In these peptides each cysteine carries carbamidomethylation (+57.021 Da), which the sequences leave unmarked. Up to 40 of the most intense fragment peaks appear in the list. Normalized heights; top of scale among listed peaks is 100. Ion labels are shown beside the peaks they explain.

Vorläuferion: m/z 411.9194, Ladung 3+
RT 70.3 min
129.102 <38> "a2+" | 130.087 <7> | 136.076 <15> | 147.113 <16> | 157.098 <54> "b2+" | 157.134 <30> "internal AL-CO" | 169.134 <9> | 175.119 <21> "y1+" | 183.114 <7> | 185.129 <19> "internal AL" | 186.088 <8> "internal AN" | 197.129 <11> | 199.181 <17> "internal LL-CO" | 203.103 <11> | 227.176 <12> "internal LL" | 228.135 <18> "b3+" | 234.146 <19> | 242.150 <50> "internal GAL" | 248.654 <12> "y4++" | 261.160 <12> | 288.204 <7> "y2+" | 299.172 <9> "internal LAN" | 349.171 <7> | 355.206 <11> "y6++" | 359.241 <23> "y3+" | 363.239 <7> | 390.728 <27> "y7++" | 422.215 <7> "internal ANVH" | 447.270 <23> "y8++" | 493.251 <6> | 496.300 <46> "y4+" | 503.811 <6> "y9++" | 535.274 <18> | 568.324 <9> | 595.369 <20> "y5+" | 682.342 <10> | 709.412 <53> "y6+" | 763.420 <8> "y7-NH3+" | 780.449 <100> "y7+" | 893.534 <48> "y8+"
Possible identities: {"VGALLANVHALR": 0.99}
Mods: none
Formula: C55H96N18O14
Precursor mass error: +0.8 ppm
Intensity explained: 80%
Cleavages seen: 10 of 11
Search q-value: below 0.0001
Protein's organism: Bombyx mori
Observed mass: 1232.736 Da
Order not shown by the fragments: V1-G2

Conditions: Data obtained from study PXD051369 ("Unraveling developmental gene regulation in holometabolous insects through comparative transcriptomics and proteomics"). The sample material stems from Bombyx mori. Sample details: material: whole animal; time: pupa, day 3 post-pupation; stage: pupa. The peptides come from proteins digested with trypsin. Acquired on Orbitrap Exploris 480 with HCD.